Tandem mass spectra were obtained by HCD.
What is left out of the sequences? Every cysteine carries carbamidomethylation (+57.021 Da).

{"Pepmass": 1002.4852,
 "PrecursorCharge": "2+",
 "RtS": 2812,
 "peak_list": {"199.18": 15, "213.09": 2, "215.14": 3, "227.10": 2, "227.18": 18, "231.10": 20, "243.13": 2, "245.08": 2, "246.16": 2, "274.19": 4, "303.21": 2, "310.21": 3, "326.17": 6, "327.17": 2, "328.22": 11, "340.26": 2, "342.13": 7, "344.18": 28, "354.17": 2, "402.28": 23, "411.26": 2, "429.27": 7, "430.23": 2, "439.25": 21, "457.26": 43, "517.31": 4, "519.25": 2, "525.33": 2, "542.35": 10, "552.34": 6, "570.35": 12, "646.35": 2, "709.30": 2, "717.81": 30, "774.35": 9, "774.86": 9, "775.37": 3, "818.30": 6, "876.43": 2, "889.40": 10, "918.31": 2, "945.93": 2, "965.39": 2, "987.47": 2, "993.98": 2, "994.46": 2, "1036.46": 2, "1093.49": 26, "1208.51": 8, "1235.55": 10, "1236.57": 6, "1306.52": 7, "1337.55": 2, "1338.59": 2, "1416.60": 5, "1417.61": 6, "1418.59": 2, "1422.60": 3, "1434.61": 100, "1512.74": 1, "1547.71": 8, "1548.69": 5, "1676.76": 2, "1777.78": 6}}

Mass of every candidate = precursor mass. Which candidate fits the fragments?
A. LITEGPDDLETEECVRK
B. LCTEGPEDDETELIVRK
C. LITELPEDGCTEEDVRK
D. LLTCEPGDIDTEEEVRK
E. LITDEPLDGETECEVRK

LITELPEDGCTEEDVRK, choice C.

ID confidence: secure
Peak identities: 303.21 -> y2, 402.28 -> y3, 517.31 -> y4, 646.35 -> y5, 876.43 -> y7, 1036.46 -> y8, 1093.49 -> y9, 1208.51 -> y10, 1337.55 -> y11, 1434.61 -> y12, 717.81 -> y12^2+, 1547.71 -> y13, 774.35 -> y13^2+, 1676.76 -> y14, 1777.78 -> y15, 889.40 -> y15^2+, 945.93 -> y16^2+, 227.18 -> b2, 328.22 -> b3, 457.26 -> b4, 570.35 -> b5, 1416.60 -> y12-H2O, 709.30 -> y12-NH3^2+, 310.21 -> b3-H2O, 439.25 -> b4-H2O, 552.34 -> b5-H2O, 199.18 -> a2, 429.27 -> a4, 542.35 -> a5, 993.98 -> p-NH3^2+, 213.09 -> int. TE-H2O, 215.14 -> int. IT, 227.10 -> int. PE, 231.10 -> int. TE, 243.13 -> int. EL, 245.08 -> int. ED, 326.17 -> int. ITE-H2O, 342.13 -> int. PED, 344.18 -> int. ITE, 774.86 -> y13^2+ M+1, 1417.61 -> y12-H2O M+1